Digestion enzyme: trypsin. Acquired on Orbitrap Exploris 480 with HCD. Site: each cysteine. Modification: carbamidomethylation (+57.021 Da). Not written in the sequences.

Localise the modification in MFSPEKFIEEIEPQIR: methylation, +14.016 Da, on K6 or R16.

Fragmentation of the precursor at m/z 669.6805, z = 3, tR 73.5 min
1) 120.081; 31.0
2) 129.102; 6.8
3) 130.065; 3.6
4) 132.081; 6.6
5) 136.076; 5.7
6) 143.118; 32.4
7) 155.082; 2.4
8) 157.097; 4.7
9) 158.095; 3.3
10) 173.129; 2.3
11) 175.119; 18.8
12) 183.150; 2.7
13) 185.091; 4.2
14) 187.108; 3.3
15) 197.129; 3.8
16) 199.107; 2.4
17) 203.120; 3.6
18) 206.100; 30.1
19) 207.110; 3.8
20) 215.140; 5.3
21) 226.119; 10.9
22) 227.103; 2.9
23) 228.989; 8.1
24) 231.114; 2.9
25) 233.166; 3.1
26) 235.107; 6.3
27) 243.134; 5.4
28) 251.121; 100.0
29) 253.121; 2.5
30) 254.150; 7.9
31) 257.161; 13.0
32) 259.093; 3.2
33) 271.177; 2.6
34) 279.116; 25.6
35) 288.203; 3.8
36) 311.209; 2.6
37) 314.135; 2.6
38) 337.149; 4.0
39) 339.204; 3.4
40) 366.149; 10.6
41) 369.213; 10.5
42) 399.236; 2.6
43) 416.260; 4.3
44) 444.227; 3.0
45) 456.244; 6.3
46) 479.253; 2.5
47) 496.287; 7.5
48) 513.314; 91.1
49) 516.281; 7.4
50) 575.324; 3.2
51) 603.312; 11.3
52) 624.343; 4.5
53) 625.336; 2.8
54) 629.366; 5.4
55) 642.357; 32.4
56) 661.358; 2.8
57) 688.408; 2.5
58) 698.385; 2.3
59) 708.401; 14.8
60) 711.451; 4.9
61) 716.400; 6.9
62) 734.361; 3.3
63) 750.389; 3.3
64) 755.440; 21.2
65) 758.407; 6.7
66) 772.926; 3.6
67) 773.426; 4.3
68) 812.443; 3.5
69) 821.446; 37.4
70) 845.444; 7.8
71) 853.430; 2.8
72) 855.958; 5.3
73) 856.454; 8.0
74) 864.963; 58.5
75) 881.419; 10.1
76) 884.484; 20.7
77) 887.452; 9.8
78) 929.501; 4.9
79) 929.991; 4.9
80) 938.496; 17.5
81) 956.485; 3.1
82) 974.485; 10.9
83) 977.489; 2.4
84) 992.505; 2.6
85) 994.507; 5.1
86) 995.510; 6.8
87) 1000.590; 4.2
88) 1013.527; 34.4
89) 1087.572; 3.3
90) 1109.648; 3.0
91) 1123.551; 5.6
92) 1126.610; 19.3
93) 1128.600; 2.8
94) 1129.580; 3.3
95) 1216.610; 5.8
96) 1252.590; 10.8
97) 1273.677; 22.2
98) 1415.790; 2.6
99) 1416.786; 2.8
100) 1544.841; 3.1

The modified site is K6, giving MFSPEK(+14.02)FIEEIEPQIR. When tested against y4 at 513.314, y5 at 642.357 and y8 at 1013.527, the placement at K6 holds and the placement at R16 does not.

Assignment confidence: 90%
Fragment ions: a2 251.12, y4 513.31, y14²⁺ 864.96, y13²⁺ 821.45, y8 1013.53, y5 642.36, immonium F 120.08, b2 279.12, y10 1273.68, y6 755.44, y7 884.48, y9 1126.61, y1 175.12, y15²⁺ 938.50, y11²⁺ 708.40, y4²⁺ 257.16, PQ internal 226.12, b10 1252.59, b3 366.15, PEK(+14.02) internal 369.21, b7 881.42, y14-NH3²⁺ 856.45, y4-NH3 496.29, PEK(+14.02)F internal 516.28, y8-H2O 995.51, PEK(+14.02)FIE internal 758.41, FS internal 235.11, SPEK(+14.02) internal 456.24, b9 1123.55, IE internal 243.13, PEK(+14.02)FI internal 629.37, IE-CO internal 215.14, y14-H2O²⁺ 855.96, b8 994.51, y15-NH3²⁺ 929.99, SP-CO internal 157.10, y5-H2O 624.34, y3 416.26, y12²⁺ 13C 773.43, SP internal 185.09, y2 288.20, y12²⁺ 772.93, y13-H2O²⁺ 812.44, PQI internal 339.20, b6 734.36, y1-NH3 158.10, EE internal 259.09, y12 1544.84, PE internal 227.10, y5-NH3 625.34, a7 853.43, y11 13C 1416.79, y2-NH3 271.18, y11 1415.79, y3-NH3 399.24, SPE internal 314.14, b8-NH3 977.49, PE-CO internal 199.11